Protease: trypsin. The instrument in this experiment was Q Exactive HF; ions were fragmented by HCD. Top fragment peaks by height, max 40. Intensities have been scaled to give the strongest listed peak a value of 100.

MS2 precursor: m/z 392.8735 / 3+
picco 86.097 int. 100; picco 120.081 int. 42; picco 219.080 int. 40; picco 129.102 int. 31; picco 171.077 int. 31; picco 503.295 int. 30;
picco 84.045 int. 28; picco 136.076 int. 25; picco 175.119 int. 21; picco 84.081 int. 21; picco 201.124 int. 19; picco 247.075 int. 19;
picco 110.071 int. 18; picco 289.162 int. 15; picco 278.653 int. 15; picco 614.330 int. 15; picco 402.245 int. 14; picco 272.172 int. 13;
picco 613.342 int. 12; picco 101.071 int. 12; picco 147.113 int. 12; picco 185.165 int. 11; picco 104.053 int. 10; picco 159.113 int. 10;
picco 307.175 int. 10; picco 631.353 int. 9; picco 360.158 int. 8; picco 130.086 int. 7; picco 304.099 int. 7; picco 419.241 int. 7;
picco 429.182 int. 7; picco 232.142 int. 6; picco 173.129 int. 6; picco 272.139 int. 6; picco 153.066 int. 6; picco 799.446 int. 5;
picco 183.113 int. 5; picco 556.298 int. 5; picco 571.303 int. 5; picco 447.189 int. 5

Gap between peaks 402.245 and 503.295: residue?
The step is 101.050; threonine (T) has residue mass 101.048 and matches it.

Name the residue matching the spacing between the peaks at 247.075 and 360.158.
Peak-to-peak difference 113.083; matches leucine or isoleucine (L/I), residue mass 113.084.

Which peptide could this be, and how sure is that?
{"DMLSVQTLNR": 0.99}

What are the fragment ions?
Q-NH3 immonium 84.045 | L/I immonium 86.097 | Q immonium 101.071 | M immonium 104.053 | internal LS-CO 173.129 | y(1) 175.119 | internal LS-H2O 183.113 | internal LS 201.124 | a(2) 219.080 | b(2) 247.075 | y(2)-NH3 272.139 | y(2) 289.162 | y(5)-H2O++ 307.175 | b(3) 360.158 | y(3) 402.245 | b(4)-H2O 429.182 | b(4) 447.189 | y(4) 503.295 | y(5)-H2O 613.342 | y(5)-NH3 614.330 | y(5) 631.353 | y(7)-H2O 799.446

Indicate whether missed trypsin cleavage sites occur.
No.